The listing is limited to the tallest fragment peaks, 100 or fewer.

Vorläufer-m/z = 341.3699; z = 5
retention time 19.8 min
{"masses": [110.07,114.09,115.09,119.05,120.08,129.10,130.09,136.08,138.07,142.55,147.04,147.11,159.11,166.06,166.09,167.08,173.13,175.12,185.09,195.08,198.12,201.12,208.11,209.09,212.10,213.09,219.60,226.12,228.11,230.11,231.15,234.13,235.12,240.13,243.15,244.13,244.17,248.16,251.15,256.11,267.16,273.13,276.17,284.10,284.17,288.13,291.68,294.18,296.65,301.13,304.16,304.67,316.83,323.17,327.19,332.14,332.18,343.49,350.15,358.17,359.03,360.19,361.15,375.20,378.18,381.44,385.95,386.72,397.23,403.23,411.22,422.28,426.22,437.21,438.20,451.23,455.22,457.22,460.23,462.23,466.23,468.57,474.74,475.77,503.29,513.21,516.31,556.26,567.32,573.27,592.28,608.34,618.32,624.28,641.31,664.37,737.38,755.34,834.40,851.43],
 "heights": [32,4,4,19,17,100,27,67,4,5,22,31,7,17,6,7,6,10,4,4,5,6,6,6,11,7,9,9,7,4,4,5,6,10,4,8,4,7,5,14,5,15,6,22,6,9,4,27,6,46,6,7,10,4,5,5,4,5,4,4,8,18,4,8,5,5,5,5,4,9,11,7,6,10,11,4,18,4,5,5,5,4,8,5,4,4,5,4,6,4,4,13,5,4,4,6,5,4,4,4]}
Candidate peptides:
1) YHPDKNPNEGEKFK [very high, 99%]
Calculated monoisotopic mass: 1701.8111 Da; Error: +1.2 ppm; Intensity explained: 52%; Source protein: DnaJ homolog subfamily A member 1 (DNAJA1, P31689); Position in protein: 33-46; Organism: Homo sapiens; Order taken from the database: Y1-H2, P3-D4, G10-E11
Peak annotations: imm. H = 110.07, imm. F = 120.08, y1-H2O = 129.10, y1-NH3 = 130.09, imm. Y = 136.08, y1 = 147.11, y4-H2O²⁺ = 267.16, a2 = 273.13, y2-H2O = 276.17, y2 = 294.18, b2 = 301.13, y5²⁺ = 304.67, y8³⁺ = 316.83, int. HPD = 350.15, int. DKN = 358.17, y6-H2O²⁺ = 360.19, b6²⁺ = 378.18, y3 = 422.28, y7²⁺ = 426.22, int. PDKN = 455.22, int. GEKF = 462.23, y8-NH3²⁺ = 466.23, y8²⁺ = 474.74, b4 = 513.21, y5 = 608.34, b5-NH3 = 624.28, b5 = 641.31, y6 = 737.38, b6 = 755.34, y7 = 851.43

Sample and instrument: Species sampled: Homo sapiens. Experimental condition: clinical group: histologically normal; time: adult; material: frontal cortex; extract: basic reversed-phase peptide fractionation; method: basic reversed-phase fractionation, LTQ Orbitrap Elite; fraction: 05. Digestion: trypsin. Fragmentation technique: HCD.